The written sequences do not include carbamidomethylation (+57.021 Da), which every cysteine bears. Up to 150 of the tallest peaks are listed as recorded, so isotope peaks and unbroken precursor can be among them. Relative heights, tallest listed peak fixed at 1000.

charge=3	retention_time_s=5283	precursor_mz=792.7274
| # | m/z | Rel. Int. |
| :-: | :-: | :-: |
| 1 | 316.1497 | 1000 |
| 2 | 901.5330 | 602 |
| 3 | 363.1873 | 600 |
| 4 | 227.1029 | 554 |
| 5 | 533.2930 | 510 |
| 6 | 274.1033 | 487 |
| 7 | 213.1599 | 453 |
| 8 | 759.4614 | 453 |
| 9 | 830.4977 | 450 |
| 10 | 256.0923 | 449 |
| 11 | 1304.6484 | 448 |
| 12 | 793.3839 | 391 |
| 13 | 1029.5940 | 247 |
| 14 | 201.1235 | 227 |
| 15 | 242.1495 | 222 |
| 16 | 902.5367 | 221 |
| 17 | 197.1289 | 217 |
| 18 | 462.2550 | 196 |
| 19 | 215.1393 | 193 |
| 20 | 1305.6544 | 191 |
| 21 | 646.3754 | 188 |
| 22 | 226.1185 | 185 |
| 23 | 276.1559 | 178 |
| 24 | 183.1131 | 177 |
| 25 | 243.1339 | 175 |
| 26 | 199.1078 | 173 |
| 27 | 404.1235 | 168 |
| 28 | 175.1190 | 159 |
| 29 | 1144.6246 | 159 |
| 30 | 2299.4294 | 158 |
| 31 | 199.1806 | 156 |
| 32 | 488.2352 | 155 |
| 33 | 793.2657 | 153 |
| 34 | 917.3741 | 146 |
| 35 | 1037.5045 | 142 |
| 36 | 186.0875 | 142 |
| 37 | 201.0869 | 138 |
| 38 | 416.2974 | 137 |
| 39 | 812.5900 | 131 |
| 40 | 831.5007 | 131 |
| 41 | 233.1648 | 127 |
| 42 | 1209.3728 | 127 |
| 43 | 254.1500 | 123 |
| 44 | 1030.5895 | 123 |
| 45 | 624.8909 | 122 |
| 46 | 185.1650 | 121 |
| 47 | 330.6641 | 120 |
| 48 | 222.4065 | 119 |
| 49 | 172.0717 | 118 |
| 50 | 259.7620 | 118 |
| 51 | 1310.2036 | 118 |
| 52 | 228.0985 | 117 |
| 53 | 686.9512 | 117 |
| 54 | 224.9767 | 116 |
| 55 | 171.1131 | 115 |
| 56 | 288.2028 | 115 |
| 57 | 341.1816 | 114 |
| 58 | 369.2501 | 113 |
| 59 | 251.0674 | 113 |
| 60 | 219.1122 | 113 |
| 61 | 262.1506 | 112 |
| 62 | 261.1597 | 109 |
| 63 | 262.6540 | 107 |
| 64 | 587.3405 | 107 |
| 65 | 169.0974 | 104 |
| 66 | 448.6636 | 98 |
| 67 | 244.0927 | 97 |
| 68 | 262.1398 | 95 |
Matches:
  DGTITAANASGICDGAAALIAVSEK, probability 0.99
Mods: only the fixed ones | Explained intensity: 50% | Measured neutral mass: 2375.160 Da | Order not fixed by the main ion series: D1-T3, I4-T5, A6-I12, G15-A16, E24-K25
Interpreted peaks: {"276.1559": "y2", "363.1873": "y3", "462.2550": "y4", "533.2930": "y5", "646.3754": "y6", "759.4614": "y7", "830.4977": "y8", "901.5330": "y9", "1029.5940": "y11", "1144.6246": "y12", "1304.6484": "y13", "274.1033": "b3", "488.2352": "b5", "256.0923": "b3-H2O", "244.0927": "internal DGA", "316.1497": "internal VSE", "369.2501": "internal AALI", "404.1235": "internal CDGA", "831.5007": "y8 isotope", "902.5367": "y9 isotope", "1030.5895": "y11 isotope", "1305.6544": "y13 isotope"}

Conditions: For digestion, trypsin was used. Mass spectrometer: Q Exactive.